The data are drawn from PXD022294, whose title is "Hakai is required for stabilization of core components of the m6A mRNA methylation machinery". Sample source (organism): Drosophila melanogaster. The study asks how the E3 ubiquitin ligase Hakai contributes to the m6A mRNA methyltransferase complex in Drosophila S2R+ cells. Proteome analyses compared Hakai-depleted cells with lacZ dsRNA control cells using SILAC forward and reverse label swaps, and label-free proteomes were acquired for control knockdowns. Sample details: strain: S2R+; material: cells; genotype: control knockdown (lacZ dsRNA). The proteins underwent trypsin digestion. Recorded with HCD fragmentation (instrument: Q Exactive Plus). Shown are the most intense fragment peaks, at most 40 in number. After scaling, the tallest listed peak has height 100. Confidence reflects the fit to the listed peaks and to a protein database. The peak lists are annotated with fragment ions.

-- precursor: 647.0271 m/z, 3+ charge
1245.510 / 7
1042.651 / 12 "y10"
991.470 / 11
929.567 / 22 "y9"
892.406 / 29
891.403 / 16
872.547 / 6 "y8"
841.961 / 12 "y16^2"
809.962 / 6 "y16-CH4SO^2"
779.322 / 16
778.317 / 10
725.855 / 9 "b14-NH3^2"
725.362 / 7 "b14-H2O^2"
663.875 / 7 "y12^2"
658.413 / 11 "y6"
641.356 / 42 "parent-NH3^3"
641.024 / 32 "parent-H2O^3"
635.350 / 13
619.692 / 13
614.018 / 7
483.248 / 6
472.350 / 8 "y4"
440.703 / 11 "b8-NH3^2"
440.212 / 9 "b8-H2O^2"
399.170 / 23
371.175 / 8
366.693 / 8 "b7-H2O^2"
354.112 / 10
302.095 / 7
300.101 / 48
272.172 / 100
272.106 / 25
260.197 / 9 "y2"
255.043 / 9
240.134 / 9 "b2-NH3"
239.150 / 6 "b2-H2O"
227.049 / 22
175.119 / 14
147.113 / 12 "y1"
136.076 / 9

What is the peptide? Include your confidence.
QKDGALHM(+15.99)IGTLADVLLK
Conf.: 99%

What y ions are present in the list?
y1, y2, y4, y6, y8, y9, y10, y12 and y16.